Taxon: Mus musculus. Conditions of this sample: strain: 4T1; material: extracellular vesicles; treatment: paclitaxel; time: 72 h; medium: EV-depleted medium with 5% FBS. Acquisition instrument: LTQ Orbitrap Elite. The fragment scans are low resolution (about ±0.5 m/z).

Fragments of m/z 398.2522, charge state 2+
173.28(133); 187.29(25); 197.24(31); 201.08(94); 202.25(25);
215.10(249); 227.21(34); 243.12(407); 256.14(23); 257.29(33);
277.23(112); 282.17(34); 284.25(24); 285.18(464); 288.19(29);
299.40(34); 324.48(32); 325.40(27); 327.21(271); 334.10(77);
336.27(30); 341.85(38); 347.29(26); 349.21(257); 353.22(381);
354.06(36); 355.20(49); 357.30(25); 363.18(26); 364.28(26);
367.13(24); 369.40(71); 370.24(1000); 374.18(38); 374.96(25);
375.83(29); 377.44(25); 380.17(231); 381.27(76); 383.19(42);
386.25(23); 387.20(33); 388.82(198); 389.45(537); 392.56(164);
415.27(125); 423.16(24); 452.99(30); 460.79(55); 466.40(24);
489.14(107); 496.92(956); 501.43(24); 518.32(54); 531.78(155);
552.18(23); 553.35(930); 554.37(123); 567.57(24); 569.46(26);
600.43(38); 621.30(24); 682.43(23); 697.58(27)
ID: LEPVPLK
Reliability: low
Precursor neutral mass: 794.490 Da
Fragment ions: 357.30: y3 +PLK, 553.35: y5 +PV, 277.23: y5 2+, 682.43: y6 +E, 243.12: b2 +LE, 518.32: b5-H2O, 215.10: a2, 389.45: precursor-H2O 2+, 554.37: y5 isotope